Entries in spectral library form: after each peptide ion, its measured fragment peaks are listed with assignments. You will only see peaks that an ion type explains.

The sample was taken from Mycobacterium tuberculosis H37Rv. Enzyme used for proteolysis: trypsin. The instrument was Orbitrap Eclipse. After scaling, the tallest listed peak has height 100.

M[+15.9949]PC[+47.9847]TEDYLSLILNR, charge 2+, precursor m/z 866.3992
741.2091: 100 = b6; 715.4483: 98 = y6; 402.2473: 82 = y3; 515.3318: 62 = y4; 828.5327: 56 = y7; 991.5955: 41 = y8; 1106.6207: 37 = y9; 723.1992: 36 = b6-H2O; 175.1187: 29 = y1; 628.4164: 28 = y5;
626.1833: 24 = b5; 136.0757: 23 = Imm-Y; 289.1625: 22 = y2; 497.1390: 18 = b4; 396.0908: 15 = b3; 245.0958: 14 = b2; 1336.7186: 14 = y11; 181.0964: 11 = b2-CH4SO; 1235.6616: 10 = y10; 272.1346: 9 = y2-NH3;
1017.3597: 8 = b8; 385.2186: 7 = y3-NH3; 594.1711: 7 = int. PC[+47.9847]TED; 158.0919: 6 = y1-NH3; 757.2399: 6 = int. PC[+47.9847]TEDY; 227.1760: 6 = int. LI
ID confidence: 0.90